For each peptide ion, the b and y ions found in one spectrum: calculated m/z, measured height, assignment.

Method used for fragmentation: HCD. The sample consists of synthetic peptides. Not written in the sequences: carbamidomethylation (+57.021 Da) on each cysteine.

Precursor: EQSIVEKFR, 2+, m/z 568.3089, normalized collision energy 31
175.119, 10 [y1+];
258.108, 18 [b2+];
322.187, 14 [y2+];
339.700, 7 [y5++];
345.140, 8 [b3+];
396.242, 6 [y6++];
439.758, 13 [y7++];
450.282, 24 [y3+];
503.788, 7 [y8++];
579.325, 53 [y4+];
678.393, 97 [y5+];
791.477, 27 [y6+];
878.509, 100 [y7+]

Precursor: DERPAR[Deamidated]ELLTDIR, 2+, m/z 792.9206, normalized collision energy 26
175.119, 4 [y1+];
288.203, 100 [y2+];
401.178, 6 [b3+];
592.835, 1 [y10++];
670.886, 7 [y11++];
730.446, 3 [y6+];
735.407, 83 [y12++];
855.396, 2 [b7+];
859.488, 3 [y7+];
1182.611, 3 [b10+];
1184.663, 4 [y10+];
1297.638, 48 [b11+];
1410.722, 2 [b12+]

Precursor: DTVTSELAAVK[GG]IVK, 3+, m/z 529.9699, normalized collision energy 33
147.113, 28 [y1+];
217.082, 60 [b2+];
246.181, 15 [y2+];
316.150, 5 [b3+];
350.739, 5 [y5++];
359.265, 14 [y3+];
386.258, 5 [y6++];
417.198, 14 [b4+];
421.777, 2 [y7++];
478.319, 7 [y8++];
542.840, 4 [y9++];
586.356, 5 [y10++];
601.403, 52 [y4+];
633.273, 5 [b6+];
636.880, 8 [y11++];
686.414, 3 [y12++];
700.472, 49 [y5+];
746.357, 5 [b7+];
771.509, 73 [y6+];
842.546, 100 [y7+];
955.630, 38 [y8+];
1084.672, 14 [y9+];
1171.704, 17 [y10+];
1272.752, 4 [y11+]

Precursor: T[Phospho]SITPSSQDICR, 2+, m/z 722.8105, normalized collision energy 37
175.119, 8 [y1+];
335.150, 4 [y2+];
382.137, 2 [b3+];
448.234, 15 [y3+];
481.722, 15 [y8++];
532.245, 4 [y9++];
563.261, 5 [y4+];
691.319, 4 [y5+];
778.351, 11 [y6+];
865.383, 22 [y7+];
962.436, 100 [y8+];
1063.484, 51 [y9+];
1176.568, 2 [y10+];
1263.600, 7 [y11+]

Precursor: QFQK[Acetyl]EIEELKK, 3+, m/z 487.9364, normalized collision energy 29
147.113, 22 [y1+];
275.208, 20 [y2+];
276.134, 12 [b2+];
287.653, 2 [b4++];
323.692, 9 [y5++];
352.174, 2 [b5++];
380.234, 19 [y6++];
388.292, 23 [y3+];
404.193, 15 [b3+];
444.755, 9 [y7++];
517.334, 39 [y4+];
529.808, 51 [y8++];
574.298, 11 [b4+];
593.838, 14 [y9++];
646.377, 100 [y5+];
658.348, 21 [b10++];
667.372, 13 [y10++];
703.341, 20 [b5+];
759.461, 42 [y6+];
888.504, 13 [y7+];
1058.609, 4 [y8+]

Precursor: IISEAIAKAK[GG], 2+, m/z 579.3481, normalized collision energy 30
227.175, 31 [b2+];
261.156, 7 [y1+];
314.207, 6 [b3+];
332.193, 11 [y2+];
443.250, 4 [b4+];
460.288, 19 [y3+];
466.264, 2 [y8++];
514.287, 9 [b5+];
522.806, 3 [y9++];
531.325, 38 [y4+];
627.371, 1 [b6+];
644.409, 28 [y5+];
715.446, 31 [y6+];
844.489, 11 [y7+];
897.540, 1 [b9+];
931.521, 100 [y8+];
1044.605, 6 [y9+]

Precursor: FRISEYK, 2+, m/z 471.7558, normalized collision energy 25
147.113, 26 [y1+];
304.177, 4 [b2+];
310.176, 69 [y2+];
439.219, 2 [y3+];
504.293, 4 [b4+];
526.251, 2 [y4+];
633.336, 100 [b5+];
639.335, 5 [y5+];
796.399, 39 [b6+]

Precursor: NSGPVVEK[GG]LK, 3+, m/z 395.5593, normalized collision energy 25
147.113, 11 [y1+];
202.082, 17 [b2+];
251.671, 1 [y3++];
259.104, 6 [b3+];
260.197, 22 [y2+];
316.192, 3 [y4++];
356.156, 12 [b4+];
365.727, 15 [y5++];
415.261, 4 [y6++];
455.225, 39 [b5+];
463.787, 38 [y7++];
492.298, 7 [y8++];
502.335, 50 [y3+];
535.814, 9 [y9++];
554.293, 5 [b6+];
631.377, 100 [y4+];
730.446, 42 [y5+];
829.514, 9 [y6+];
926.567, 2 [y7+]

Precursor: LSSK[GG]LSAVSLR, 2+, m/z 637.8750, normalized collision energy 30
175.119, 8 [y1+];
201.123, 8 [b2+];
288.203, 4 [y2+];
375.235, 25 [y3+];
474.303, 14 [y4+];
494.301, 17 [y8++];
530.293, 12 [b4+];
537.817, 38 [y9++];
545.341, 21 [y5+];
581.333, 25 [y10++];
632.373, 100 [y6+];
643.377, 11 [b5+];
730.409, 3 [b6+];
745.457, 86 [y7+];
801.446, 2 [b7+];
900.515, 4 [b8+];
987.595, 11 [y8+];
1074.627, 17 [y9+];
1161.659, 6 [y10+]

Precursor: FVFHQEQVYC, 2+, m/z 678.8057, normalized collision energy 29
179.048, 100 [y1+];
247.144, 5 [b2+];
342.112, 91 [y2+];
441.180, 3 [y3+];
458.719, 12 [b7++];
508.253, 2 [b8++];
531.271, 9 [b4+];
659.330, 14 [b5+];
788.373, 15 [b6+];
916.431, 54 [b7+];
1015.500, 68 [b8+];
1110.467, 1 [y8+];
1178.563, 15 [b9+]